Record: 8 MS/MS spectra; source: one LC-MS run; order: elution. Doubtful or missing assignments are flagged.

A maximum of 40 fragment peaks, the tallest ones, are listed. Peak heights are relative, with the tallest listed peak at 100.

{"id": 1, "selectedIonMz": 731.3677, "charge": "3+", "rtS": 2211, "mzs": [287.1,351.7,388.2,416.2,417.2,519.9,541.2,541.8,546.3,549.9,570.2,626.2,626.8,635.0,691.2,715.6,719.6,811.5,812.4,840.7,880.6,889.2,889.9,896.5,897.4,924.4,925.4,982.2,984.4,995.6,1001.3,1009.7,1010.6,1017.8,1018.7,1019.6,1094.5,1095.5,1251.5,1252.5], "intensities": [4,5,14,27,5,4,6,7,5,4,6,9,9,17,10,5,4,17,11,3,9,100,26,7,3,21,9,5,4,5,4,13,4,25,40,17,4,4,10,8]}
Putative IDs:
1. (tmt)-GEPGPSGLP(ox)GPP(ox)GERGGP(ox)GSR (confidence 75%)
Labelled peaks: b1+ at 287.1 | y7++ at 351.7 | a2+ at 388.2 | b2+ at 416.2 | b2+ iso1 at 417.2 | y6+ at 546.3 | y11++ at 549.9 | b4+ at 570.2 | y13-NH3++ or y13-H2O++ at 626.2 | y13++ at 635.0 | y14++ at 691.2 | b7+ at 811.5 | b7+ iso1 at 812.4 | y18++ at 840.7 | y19++ at 889.2 | a8+ at 896.5 | b8+ at 924.4 | b8+ iso1 at 925.4 | y10-NH3+ at 984.4 | b20++ at 1009.7 | b10+ at 1094.5 | b10+ iso1 at 1095.5 | y13-NH3+ at 1251.5 | y13-NH3+ iso1 at 1252.5

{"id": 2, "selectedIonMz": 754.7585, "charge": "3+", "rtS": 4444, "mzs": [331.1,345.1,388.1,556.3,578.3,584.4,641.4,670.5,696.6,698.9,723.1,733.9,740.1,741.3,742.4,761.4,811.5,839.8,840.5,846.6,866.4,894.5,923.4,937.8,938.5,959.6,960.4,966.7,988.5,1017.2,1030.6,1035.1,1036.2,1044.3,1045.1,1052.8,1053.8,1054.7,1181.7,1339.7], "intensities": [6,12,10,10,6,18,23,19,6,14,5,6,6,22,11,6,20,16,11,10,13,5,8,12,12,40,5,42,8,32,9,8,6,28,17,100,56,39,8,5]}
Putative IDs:
1. (tmt)-TGPVGPQGPSGK(tmt)P(ox)GPEGLR (confidence 70%)
Labelled peaks: b1+ at 331.1 | y3+ at 345.1 | b2+ at 388.1 | a4+ at 556.3 | y9++ at 578.3 | b4+ at 584.4 | b5+ at 641.4 | y11++ at 670.5 | y12++ at 698.9 | y7+ at 741.3 | y7+ iso1 at 742.4 | b12++ at 761.4 | y14++ at 811.5 | y15++ at 839.8 | b14++ at 846.6 | b7+ at 866.4 | b8+ at 923.4 | y17++ at 937.8 | b16++ at 959.6 | y18++ at 966.7 | b17++ at 988.5 | y11+ at 1339.7

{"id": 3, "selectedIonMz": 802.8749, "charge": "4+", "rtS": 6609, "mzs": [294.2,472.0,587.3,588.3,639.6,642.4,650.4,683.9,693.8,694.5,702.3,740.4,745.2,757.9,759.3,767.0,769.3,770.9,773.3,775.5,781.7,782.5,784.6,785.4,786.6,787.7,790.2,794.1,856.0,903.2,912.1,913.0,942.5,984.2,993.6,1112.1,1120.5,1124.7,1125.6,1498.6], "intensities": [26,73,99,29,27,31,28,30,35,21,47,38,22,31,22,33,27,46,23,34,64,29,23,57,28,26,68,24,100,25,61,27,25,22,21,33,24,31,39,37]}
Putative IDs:
1. (tmt)-NDQDTW(ox)DYTNPNLSGQGDPGSNPNK(tmt) (confidence 35%)
Labelled peaks: y3++ or b3++ at 294.2 | y7++ at 472.0 | y3+ or b3+ at 587.3 | b8++ at 642.4 | y11++ at 650.4 | y12++ at 693.8 | b4+ at 702.3 | b5-H2O+ at 785.4 | y15++ at 856.0 | b13++ at 912.1 | y7+ at 942.5 | b15++ at 984.2 | b7+ at 1120.5 | b10+ at 1498.6

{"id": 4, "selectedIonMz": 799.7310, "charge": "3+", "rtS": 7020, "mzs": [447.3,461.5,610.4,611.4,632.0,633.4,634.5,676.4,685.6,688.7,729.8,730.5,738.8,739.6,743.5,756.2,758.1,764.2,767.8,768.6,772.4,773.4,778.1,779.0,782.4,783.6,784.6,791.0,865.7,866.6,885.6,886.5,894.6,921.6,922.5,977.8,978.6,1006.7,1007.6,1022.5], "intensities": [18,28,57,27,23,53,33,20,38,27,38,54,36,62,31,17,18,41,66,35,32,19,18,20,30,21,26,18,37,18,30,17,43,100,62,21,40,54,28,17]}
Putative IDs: none found

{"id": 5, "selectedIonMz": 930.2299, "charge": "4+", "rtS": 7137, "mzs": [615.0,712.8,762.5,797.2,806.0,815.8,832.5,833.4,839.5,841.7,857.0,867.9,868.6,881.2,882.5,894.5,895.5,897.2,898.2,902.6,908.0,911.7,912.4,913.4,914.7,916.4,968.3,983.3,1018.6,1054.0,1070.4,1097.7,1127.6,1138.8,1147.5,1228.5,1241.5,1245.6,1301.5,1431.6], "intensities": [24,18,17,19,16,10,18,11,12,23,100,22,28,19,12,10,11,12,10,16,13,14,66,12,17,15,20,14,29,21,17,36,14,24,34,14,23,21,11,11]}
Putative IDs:
1. (tmt)-EREEGAPETPVVSATTVGTLARPGPEPAPATDER picked at isotope +1 (confidence 90%)
Share of listed intensity explained: 46%
Cleavages seen: 9 of 33
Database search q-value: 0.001
From protein: Plectin (Plec, Q9QXS1)
Organism: Mus musculus
Order not fixed by the main ion series: E1-T9, P10-V11, T15-V17, G18-R22, P23-P25, P27-R34
Labelled peaks: b9++ at 615.0 | b11++ at 712.8 | b12++ at 762.5 | b13++ at 806.0 | y16++ or y8-NH3+ at 839.5 | b14++ at 841.7 | y17++ at 867.9 | b25+++ at 911.7 | y19++ or y9-NH3+ at 968.3 | b17-H2O++ at 983.3 | y20++ at 1018.6 | y21++ at 1054.0 | y22++ at 1097.7 | b8+ or b20++ at 1127.6 | y23++ at 1147.5 | b9+ at 1228.5 | b22++ at 1241.5 | y25++ at 1245.6 | b26++ at 1431.6

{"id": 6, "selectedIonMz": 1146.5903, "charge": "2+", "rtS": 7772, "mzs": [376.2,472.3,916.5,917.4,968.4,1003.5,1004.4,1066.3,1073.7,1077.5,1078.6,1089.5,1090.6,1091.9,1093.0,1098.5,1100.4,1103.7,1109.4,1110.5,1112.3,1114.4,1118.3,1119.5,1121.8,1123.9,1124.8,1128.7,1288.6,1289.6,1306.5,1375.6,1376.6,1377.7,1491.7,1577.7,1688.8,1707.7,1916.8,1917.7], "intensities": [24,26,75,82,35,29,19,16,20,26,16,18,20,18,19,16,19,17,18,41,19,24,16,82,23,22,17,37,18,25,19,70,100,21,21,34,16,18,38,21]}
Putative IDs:
1. (tmt)-LELSEDSPN(deam)SEQELDK(tmt) (confidence 55%)
2. (tmt)-LELSEDSPNSEQ(deam)ELDK(tmt) (confidence 15%)
Labelled peaks, taking the likeliest candidate: y1+ at 376.2 | b2+ at 472.3 | b6+ at 916.5 | b7+ at 1003.5 | b7+ iso1 at 1004.4 | y7+ at 1077.5 | y7+ iso1 at 1078.6 | b8+ at 1100.4 | y9+ at 1289.6 | y10+ at 1376.6 | y10+ iso1 at 1377.7 | y11+ at 1491.7 | b13+ at 1688.8 | y13+ at 1707.7 | b15+ at 1916.8 | b15+ iso1 at 1917.7

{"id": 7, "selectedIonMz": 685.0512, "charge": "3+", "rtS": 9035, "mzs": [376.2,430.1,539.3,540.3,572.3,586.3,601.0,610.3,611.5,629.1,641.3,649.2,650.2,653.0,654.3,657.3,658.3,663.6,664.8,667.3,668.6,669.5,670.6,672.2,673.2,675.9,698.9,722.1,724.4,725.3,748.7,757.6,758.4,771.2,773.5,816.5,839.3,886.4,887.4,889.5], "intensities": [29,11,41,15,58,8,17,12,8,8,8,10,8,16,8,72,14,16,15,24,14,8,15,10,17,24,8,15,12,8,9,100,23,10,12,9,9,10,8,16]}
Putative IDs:
1. (tmt)-SLELTLGQEQNAYK(tmt) picked at isotope +1 (confidence 90%)
Share of listed intensity explained: 40%
Cleavages seen: 9 of 13
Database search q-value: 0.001
From protein: Junctional cadherin 5-associated protein (Jcad, Q5DTX6)
Organism: Mus musculus
Order not fixed by the main ion series: S1-L2, E3-L4, G7-E9
Labelled peaks: y1+ at 376.2 | b2+ at 430.1 | y2+ at 539.3 | y2+ iso1 at 540.3 | b9++ at 601.0 | y3+ at 610.3 | b4-H2O+ at 654.3 | b4+ at 672.2 | b11++ at 722.1 | y4+ at 724.4 | b12++ at 757.6 | b5+ at 773.5 | b6+ at 886.4

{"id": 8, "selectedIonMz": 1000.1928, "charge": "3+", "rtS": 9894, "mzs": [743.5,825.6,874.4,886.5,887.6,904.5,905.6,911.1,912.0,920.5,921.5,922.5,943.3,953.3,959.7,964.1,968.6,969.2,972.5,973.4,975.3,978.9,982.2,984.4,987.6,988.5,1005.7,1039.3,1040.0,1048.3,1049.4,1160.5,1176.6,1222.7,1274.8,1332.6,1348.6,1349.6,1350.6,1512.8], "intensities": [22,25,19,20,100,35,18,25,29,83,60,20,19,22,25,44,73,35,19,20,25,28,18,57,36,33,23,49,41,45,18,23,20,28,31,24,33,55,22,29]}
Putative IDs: no peptide assigned

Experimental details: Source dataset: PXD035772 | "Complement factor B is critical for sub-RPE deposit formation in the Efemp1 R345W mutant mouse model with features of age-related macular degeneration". Sample origin: Mus musculus. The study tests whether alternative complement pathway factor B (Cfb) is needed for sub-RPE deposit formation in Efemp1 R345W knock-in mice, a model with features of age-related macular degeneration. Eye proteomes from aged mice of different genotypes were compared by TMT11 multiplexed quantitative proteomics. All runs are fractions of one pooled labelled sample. Digestion protease: trypsin. Data were collected with CID fragmentation on Orbitrap Fusion Lumos. Fragment masses are of low resolution, good to about 0.5 m/z.